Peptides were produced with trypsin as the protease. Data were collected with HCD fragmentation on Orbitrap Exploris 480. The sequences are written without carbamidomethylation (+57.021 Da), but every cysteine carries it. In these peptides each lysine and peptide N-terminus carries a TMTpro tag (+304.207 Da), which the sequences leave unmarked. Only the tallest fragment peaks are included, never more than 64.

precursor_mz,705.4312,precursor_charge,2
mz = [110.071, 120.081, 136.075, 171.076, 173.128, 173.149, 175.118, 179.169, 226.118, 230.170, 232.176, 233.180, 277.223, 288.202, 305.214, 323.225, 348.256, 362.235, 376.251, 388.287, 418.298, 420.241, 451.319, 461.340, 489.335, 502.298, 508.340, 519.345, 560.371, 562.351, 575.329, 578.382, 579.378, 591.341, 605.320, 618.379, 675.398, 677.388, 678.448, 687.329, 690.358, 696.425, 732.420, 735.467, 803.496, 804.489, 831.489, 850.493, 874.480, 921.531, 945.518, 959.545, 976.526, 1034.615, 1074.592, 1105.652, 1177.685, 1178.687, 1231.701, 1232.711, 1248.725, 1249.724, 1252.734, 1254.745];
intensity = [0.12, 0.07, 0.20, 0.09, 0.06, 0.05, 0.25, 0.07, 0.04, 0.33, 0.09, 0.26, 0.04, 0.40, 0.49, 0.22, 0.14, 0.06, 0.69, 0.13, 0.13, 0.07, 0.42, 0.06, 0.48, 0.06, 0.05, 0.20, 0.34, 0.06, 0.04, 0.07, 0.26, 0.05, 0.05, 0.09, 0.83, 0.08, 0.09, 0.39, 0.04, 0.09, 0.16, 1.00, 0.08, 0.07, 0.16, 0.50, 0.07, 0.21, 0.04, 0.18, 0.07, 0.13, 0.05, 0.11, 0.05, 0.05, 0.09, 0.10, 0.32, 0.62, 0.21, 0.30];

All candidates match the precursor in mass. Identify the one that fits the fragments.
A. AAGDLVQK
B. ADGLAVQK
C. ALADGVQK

C, that is, ALADGVQK. The b and y ions that match come to 8 for A, 8 for B and 14 for C.

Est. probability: 0.99
Peak labels:
cleaved tag	305.214
a1	348.256
b1	376.251
y1	451.319
a2	461.340
b2	489.335
b3	560.371
y2-NH3	562.351
y2	579.378
b4	675.398
y3	678.448
precursor-H2O²⁺	696.425
b5	732.420
y4	735.467
a6	803.496
b6	831.489
y5	850.493
y6	921.531
b7	959.545
y7	1034.615